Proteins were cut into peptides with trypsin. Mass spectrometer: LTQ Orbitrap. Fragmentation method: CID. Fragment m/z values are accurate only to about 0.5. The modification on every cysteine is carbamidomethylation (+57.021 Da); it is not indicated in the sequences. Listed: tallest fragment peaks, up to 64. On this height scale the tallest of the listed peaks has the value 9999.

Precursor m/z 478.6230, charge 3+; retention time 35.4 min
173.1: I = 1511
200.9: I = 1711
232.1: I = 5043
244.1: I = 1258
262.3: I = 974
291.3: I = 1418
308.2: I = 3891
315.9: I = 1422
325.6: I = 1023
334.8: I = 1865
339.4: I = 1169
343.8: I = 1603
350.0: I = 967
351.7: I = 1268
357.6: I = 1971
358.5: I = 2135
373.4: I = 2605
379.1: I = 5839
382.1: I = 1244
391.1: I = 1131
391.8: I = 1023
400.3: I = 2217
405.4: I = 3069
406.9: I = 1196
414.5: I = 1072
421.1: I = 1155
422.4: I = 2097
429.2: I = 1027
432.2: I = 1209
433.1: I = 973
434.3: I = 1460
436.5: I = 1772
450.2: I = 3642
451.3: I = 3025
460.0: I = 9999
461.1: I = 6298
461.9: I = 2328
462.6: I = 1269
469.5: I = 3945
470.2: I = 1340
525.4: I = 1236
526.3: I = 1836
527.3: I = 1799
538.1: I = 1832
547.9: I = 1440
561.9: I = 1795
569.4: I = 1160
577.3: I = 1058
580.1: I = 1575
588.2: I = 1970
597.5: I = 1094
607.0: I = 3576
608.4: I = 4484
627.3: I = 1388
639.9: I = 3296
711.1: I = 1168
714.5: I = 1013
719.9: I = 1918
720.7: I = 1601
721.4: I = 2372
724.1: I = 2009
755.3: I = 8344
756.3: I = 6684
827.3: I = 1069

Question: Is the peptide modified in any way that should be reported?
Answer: None to report.

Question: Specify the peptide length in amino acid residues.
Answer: The peptide is 12 residues long.

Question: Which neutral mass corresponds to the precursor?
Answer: A neutral mass of 1432.847 Da follows from (m/z − 1.00728) × 3.

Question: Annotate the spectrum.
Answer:
460.0 y(4)+
607.0 y(5)+
308.2 b(5)++
357.6 b(6)++
827.3 b(7)+

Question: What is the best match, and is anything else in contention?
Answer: SRKQDVIFSLLK 99%

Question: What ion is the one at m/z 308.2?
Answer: Peak at m/z 308.2, assigned b(5)++: the first 5 residues (SRKQD), charge 2+.

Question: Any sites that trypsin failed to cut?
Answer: 2 (after R2 and K3).

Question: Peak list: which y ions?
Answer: y4 and y5.

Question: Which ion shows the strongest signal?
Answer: m/z 460.0 is labelled y(4)+, which refers to the last 4 residues (SLLK), charge 1+.